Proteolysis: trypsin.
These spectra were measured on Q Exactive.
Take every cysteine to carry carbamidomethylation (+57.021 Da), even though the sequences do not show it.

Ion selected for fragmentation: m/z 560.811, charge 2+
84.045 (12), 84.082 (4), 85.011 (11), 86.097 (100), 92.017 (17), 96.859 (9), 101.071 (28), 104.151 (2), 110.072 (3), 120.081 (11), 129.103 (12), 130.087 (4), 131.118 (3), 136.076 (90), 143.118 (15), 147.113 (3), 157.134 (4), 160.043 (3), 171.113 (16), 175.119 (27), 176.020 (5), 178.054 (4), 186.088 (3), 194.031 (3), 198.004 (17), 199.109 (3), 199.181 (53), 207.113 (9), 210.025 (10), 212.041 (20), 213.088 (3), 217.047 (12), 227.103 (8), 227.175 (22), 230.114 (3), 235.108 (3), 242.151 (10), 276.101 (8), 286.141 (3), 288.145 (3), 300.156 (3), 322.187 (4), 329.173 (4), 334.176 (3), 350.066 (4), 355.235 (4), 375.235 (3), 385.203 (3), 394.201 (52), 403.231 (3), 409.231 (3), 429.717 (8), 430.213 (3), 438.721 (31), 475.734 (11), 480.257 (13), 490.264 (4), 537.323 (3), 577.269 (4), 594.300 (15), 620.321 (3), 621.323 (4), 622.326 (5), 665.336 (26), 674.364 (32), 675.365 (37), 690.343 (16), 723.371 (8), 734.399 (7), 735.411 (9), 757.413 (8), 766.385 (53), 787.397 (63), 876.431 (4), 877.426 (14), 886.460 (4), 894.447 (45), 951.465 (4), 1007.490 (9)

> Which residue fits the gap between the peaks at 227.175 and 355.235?
Observed difference: 128.060. Matching residue: glutamine (Q). Residue mass: 128.059.

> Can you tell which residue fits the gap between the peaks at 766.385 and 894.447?
The gap comes to 128.062. The residue that fits is glutamine (Q), residue mass 128.059.

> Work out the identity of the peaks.
175.119 = y1 +R, 322.187 = y2 +F, 480.257 = y4 +GT, 594.300 = y5 +N, 665.336 = y6 +A, 766.385 = y7 +T, 894.447 = y8 +Q, 227.175 = b2 +LL, 355.235 = b3 +Q, 577.269 = y5-17, 876.431 = y8-18, 877.426 = y8-17, 438.721 = y8-18^2, 199.181 = a2, 84.045 = imm. Q-17, 86.097 = imm. L/I, 101.071 = imm. Q, 120.081 = imm. F

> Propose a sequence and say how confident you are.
{"LLQTANGTFR": 0.99}

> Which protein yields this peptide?
Tape measure domain-containing protein (CAZ10_14715, A0A241XRR6), residues 122 to 131 (shared; other genes: 1).

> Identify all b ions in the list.
b2 and b3.

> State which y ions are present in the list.
y1, y2, y4, y5, y6, y7 and y8.